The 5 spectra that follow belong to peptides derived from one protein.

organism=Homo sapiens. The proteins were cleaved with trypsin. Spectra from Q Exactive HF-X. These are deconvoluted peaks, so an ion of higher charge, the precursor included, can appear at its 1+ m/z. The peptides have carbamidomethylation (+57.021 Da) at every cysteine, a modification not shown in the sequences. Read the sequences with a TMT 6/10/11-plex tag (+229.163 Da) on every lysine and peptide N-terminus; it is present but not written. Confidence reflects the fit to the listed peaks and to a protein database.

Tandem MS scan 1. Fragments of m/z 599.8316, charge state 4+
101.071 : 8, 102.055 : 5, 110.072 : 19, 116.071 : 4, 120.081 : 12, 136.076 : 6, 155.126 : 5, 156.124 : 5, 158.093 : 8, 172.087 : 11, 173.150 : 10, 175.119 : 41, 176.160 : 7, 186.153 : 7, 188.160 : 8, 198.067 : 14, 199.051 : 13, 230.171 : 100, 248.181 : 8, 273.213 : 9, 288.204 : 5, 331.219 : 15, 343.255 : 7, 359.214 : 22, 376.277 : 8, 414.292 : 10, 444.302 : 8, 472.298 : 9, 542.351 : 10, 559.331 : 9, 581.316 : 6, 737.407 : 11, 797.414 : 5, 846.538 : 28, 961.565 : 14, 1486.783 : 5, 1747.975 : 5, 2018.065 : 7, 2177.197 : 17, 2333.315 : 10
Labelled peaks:
175.12: y(1)+
288.20: y(2)+
846.54: y(5)+
961.57: y(6)+
359.21: b(1)+
472.30: b(2)+
559.33: b(3)+
158.09: y(1)-NH3+
1486.78: b(9)-CH4SO+
331.22: a(1)+
444.30: a(2)+
101.07: Imm-Q
102.06: Imm-E
230.17: tag ion
Peptide candidates:
* EISM(+15.99)QKEDDSKNLR | near certain, 99%

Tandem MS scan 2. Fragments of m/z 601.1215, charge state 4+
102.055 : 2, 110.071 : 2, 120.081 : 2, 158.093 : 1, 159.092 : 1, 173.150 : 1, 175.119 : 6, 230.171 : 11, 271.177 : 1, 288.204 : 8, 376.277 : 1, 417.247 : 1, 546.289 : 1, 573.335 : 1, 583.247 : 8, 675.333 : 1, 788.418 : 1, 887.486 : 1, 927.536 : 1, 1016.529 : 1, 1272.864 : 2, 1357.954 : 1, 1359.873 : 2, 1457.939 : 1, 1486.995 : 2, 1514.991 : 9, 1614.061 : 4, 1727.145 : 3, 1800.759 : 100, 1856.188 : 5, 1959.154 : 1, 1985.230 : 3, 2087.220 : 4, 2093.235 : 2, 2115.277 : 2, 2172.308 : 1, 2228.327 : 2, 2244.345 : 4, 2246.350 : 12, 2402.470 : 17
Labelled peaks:
175.12: y(1)+
288.20: y(2)+
417.25: y(3)+
546.29: y(4)+
675.33: y(5)+
788.42: y(6)+
887.49: y(7)+
1016.53: y(8)+
1272.86: b(5)+
1514.99: b(7)+
1614.06: b(8)+
1727.15: b(9)+
1856.19: b(10)+
1985.23: b(11)+
158.09: y(1)-NH3+
271.18: y(2)-NH3+
1487.00: a(7)+
102.06: Imm-E
230.17: tag ion
Peptide candidates:
* LKNTKIEVLEEELR | near certain, 99%

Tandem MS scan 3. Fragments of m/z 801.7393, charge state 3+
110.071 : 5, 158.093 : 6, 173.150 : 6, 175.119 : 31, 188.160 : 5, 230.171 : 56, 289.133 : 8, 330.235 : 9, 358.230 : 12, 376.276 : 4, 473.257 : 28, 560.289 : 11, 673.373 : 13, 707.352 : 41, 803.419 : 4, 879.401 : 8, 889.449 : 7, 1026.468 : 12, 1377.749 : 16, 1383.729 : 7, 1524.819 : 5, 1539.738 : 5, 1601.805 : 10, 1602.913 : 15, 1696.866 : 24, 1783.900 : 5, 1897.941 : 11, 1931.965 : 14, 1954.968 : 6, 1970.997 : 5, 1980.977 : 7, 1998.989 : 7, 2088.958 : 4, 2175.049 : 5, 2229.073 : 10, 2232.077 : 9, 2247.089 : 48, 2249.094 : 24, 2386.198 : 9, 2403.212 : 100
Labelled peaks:
175.12: y(1)+
707.35: y(6)+
879.40: y(8)+
1026.47: y(9)+
1383.73: y(10)+
1601.81: y(12)+
358.23: b(1)+
473.26: b(2)+
560.29: b(3)+
673.37: b(4)+
889.45: b(6)+
1377.75: b(8)+
1524.82: b(9)+
1696.87: b(11)+
1783.90: b(12)+
1897.94: b(13)+
1998.99: b(14)+
158.09: y(1)-NH3+
289.13: y(2)-NH3+
1980.98: b(14)-H2O+
330.24: a(1)+
1971.00: a(14)+
2403.21: parent+
230.17: tag ion
Peptide candidates:
* QDSLESMKFGDSNTVMR | near certain, 99%

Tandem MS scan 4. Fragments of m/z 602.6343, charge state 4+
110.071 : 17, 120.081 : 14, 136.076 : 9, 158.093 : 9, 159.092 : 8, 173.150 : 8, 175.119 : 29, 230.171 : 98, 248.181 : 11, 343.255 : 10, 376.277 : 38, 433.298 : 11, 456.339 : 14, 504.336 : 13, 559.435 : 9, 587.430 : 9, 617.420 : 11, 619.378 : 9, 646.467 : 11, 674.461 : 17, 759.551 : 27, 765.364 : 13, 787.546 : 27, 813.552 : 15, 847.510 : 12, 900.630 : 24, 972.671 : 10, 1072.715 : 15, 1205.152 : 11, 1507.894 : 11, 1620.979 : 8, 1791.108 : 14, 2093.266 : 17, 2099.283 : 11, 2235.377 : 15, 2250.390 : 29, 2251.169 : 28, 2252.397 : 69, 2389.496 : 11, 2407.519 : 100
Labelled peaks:
376.28: y(1)+
504.34: y(2)+
617.42: y(3)+
847.51: y(5)+
1507.89: y(9)+
1620.98: y(10)+
587.43: b(1)+
674.46: b(2)+
787.55: b(3)+
900.63: b(4)+
1072.72: b(6)+
1791.11: b(10)+
559.44: a(1)+
646.47: a(2)+
759.55: a(3)+
2407.52: parent+
230.17: tag ion
Peptide candidates:
* KSLLATMKTELQK | near certain, 99%

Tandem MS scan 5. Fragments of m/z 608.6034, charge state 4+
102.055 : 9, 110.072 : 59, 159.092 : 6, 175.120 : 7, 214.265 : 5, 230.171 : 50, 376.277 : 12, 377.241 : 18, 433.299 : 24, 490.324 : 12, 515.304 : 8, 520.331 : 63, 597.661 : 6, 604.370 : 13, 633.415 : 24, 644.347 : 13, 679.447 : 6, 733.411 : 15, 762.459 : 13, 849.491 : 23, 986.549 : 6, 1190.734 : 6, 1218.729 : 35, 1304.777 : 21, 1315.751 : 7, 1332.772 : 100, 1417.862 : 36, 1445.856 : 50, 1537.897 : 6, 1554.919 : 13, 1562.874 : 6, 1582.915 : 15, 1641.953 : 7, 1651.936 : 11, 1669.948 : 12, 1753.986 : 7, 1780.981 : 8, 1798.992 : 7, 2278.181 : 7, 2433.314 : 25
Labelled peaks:
376.28: y(1)+
433.30: y(2)+
520.33: y(3)+
633.42: y(4)+
762.46: y(5)+
849.49: y(6)+
986.55: y(7)+
377.24: b(1)+
490.32: b(2)+
604.37: b(3)+
733.41: b(4)+
1218.73: b(6)+
1332.77: b(7)+
1445.86: b(8)+
1582.92: b(9)+
1669.95: b(10)+
1798.99: b(11)+
1315.75: b(7)-NH3+
1651.94: b(10)-H2O+
1780.98: b(11)-H2O+
1190.73: a(6)+
1304.78: a(7)+
1417.86: a(8)+
1554.92: a(9)+
1641.95: a(10)+
102.06: Imm-E
110.07: Imm-H
230.17: tag ion
Peptide candidates:
* FLNEQKNLHSEISGK | near certain, 99%

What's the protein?
Desmoplakin (DSP, P15924).